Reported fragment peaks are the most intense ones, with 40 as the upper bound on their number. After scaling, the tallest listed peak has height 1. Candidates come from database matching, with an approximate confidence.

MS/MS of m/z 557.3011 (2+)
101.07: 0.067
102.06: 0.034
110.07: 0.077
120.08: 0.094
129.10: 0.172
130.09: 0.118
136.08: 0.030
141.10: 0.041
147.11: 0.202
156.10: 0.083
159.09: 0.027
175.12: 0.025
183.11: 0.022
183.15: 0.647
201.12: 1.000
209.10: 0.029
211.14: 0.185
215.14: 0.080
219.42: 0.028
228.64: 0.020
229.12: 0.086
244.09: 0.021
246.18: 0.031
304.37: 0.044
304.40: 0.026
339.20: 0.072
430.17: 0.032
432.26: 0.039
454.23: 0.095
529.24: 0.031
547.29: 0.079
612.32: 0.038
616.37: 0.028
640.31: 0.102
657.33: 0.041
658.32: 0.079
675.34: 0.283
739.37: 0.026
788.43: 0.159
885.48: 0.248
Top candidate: DIPIQDWVK
ID confidence: high
Mods: none
Elemental formula: C52H80N12O15
Monoisotopic mass: 1112.5866 Da
Mass error: +0.9 ppm
Share of listed intensity explained: 85%
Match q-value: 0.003
Measured neutral mass: 1112.588 Da
Order not fixed by the main ion series: D1-I2
Marked peaks:
m/z 147.11: y1
m/z 246.18: y2
m/z 432.26: y3
m/z 547.29: y4
m/z 675.34: y5
m/z 788.43: y6
m/z 885.48: y7
m/z 229.12: b2
m/z 129.10: y1-18
m/z 130.09: y1-17
m/z 657.33: y5-18
m/z 658.32: y5-17
m/z 201.12: a2
m/z 183.15: internal-IP-28
m/z 211.14: internal-IP
m/z 244.09: internal-QD
m/z 339.20: internal-PIQ
m/z 430.17: internal-QDW
m/z 454.23: internal-PIQD
m/z 529.24: internal-QDWV
m/z 640.31: internal-PIQDW
m/z 739.37: internal-PIQDWV
m/z 101.07: imm(Q)
m/z 159.09: imm(W)

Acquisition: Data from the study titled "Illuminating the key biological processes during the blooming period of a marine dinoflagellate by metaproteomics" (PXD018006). The sample was obtained from Prorocentrum donghaiense. Recorded for this sample: material: cells (field phytoplankton); setting: coastal sea, dinoflagellate bloom area; extract: tryptic peptides, high-pH reversed-phase fraction. Cleavage enzyme: trypsin. Which instrument and fragmentation? Q Exactive HF and HCD.